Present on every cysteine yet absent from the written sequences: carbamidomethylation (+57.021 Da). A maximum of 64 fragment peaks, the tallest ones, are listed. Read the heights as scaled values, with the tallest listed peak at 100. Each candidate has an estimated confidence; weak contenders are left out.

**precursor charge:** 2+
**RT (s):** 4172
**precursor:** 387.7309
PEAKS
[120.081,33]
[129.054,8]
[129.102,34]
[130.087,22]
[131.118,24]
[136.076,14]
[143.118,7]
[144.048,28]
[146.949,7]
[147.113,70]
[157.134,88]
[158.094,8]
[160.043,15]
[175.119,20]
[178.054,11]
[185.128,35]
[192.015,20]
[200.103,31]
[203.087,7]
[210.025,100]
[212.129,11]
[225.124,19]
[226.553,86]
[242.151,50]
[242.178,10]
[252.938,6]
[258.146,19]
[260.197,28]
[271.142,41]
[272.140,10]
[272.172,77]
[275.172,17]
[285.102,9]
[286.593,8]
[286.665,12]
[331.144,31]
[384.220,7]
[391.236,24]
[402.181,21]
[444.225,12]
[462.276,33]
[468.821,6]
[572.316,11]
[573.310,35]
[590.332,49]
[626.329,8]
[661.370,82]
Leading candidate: LAQAMIK
ID confidence: firm, 99%
Theoretical neutral mass: 773.4469 Da | Neutral mass: 773.447 Da | Peptide ends: one end was not made by the enzyme | Order not shown by the fragments: none
Ions assigned: 129.102 is y1-H2O, 130.087 is y1-NH3, 147.113 is y1, 157.134 is a2, 185.128 is b2, 260.197 is y2, 271.142 is AQA internal, 331.144 is QAM internal, 384.220 is b4, 391.236 is y3, 402.181 is AQAM internal, 444.225 is QAMI internal, 462.276 is y4, 573.310 is y5-NH3, 590.332 is y5, 661.370 is y6

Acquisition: Source species: Fervidobacterium changbaicum. Comparative shotgun proteomics of the thermophilic bacterium Fervidobacterium changbaicum CBS-1 grown anaerobically on chicken feather or glucose as sole carbon source. Cellular proteome and exoproteome were analysed to find enzymes involved in feather keratin degradation. Sample details: strain: CBS-1; genome: CP026721. The enzyme used for digestion was trypsin. Instrument for these spectra: Orbitrap Exploris 480.